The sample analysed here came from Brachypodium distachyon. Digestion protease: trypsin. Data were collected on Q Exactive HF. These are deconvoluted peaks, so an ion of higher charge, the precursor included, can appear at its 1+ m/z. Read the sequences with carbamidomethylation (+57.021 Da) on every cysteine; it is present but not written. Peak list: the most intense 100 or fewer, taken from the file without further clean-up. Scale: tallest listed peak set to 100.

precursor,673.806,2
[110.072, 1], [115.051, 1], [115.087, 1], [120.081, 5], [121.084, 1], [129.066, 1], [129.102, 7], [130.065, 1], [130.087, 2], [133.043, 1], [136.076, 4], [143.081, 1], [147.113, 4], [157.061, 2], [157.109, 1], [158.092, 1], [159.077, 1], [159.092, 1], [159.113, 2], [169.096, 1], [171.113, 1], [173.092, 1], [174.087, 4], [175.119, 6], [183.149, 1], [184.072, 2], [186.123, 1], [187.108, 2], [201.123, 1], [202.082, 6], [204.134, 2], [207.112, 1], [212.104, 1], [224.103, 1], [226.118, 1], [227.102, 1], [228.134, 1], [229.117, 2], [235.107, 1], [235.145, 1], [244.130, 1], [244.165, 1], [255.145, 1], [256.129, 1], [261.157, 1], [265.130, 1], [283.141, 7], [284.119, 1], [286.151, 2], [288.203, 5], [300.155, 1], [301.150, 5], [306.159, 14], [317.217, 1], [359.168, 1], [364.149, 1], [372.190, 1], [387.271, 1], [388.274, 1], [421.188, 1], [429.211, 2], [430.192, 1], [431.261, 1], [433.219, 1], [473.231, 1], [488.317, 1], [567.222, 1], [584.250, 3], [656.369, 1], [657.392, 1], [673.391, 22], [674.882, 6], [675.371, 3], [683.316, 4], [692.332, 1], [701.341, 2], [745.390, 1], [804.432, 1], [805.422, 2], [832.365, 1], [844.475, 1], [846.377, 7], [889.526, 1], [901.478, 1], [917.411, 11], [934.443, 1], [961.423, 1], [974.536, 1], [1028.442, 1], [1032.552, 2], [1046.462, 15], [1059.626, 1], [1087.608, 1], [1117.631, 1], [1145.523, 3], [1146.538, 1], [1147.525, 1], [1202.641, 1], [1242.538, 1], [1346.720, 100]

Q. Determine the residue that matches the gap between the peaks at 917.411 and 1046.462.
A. Delta = 129.051; match: glutamate (E) (residue mass 129.043).

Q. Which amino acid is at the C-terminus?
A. That is arginine (R).

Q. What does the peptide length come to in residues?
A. Its length is 11 residues.

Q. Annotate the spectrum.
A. 175.119 y1 +R, 306.159 y2 +M, 421.188 y3 +D, 584.250 y4 +Y, 683.316 y5 +V, 846.377 y6 +Y, 917.411 y7 +A, 1046.462 y8 +E, 1145.523 y9 +V, 202.082 b2 +NS, 301.150 b3 +V, 430.192 b4 +E, 157.109 y1-H2O, 158.092 y1-NH3, 567.222 y4-NH3, 1028.442 y8-H2O, 184.072 b2-H2O, 283.141 b3-H2O, 284.119 b3-NH3, 174.087 a2, 300.155 internal VEA, 364.149 internal EAY, 136.076 imm. Y

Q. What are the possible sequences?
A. NSVEAYVYDMR - 0.99

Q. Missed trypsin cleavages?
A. No missed sites.

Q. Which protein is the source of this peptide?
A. Uncharacterized protein (LOC104582731, I1HL79), residues 612 to 622.

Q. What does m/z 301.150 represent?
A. The signal at m/z 301.150 corresponds to b3, namely the first 3 residues (NSV), charge 1+.

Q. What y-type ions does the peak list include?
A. y1, y2, y3, y4, y5, y6, y7, y8 and y9.